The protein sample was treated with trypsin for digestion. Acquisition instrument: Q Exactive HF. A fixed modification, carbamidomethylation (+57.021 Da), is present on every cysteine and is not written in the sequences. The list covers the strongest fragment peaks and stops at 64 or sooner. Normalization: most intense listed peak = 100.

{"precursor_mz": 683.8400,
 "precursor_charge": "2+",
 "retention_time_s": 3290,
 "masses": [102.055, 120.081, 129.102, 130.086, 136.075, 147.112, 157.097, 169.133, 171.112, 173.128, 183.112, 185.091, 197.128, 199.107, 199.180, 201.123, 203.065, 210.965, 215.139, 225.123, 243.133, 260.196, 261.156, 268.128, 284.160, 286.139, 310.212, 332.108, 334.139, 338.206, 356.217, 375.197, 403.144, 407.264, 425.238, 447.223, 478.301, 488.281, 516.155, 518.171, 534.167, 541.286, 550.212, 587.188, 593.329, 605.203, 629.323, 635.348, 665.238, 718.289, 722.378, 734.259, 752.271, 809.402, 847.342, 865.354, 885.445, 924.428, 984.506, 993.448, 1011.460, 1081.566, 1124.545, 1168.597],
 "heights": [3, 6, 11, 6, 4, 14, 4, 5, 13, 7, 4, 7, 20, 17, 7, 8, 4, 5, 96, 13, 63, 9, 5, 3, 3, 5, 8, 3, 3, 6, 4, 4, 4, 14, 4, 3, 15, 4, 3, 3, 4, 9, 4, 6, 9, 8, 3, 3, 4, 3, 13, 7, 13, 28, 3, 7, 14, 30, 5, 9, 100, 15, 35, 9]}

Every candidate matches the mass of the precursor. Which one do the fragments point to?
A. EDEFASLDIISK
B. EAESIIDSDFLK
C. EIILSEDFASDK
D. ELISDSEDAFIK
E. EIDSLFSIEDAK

D fits best. The matched b and y ions number 1 for A, 3 for B, 5 for C, 11 for D and 4 for E.

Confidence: very strong, 99%
Peak identities: 102.055 [a_1]; 120.081 [imm(F)]; 129.102 [y_1-H2O]; 130.086 [y_1-NH3]; 147.112 [y_1]; 173.128 [int IS-CO]; 183.112 [int IS-H2O]; 201.123 [int IS]; 203.065 [int SD]; 215.139 [a_2]; 225.123 [b_2-H2O]; 243.133 [b_2]; 260.196 [y_2]; 332.108 [int DSE]; 334.139 [int DAF]; 338.206 [b_3-H2O]; 356.217 [b_3]; 403.144 [int SEDA]; 407.264 [y_3]; 425.238 [b_4-H2O]; 447.223 [int DAFI]; 478.301 [y_4]; 593.329 [y_5]; 809.402 [y_7]; 924.428 [y_8]; 993.448 [y_9-H2O]; 1011.460 [y_9]; 1124.545 [y_10]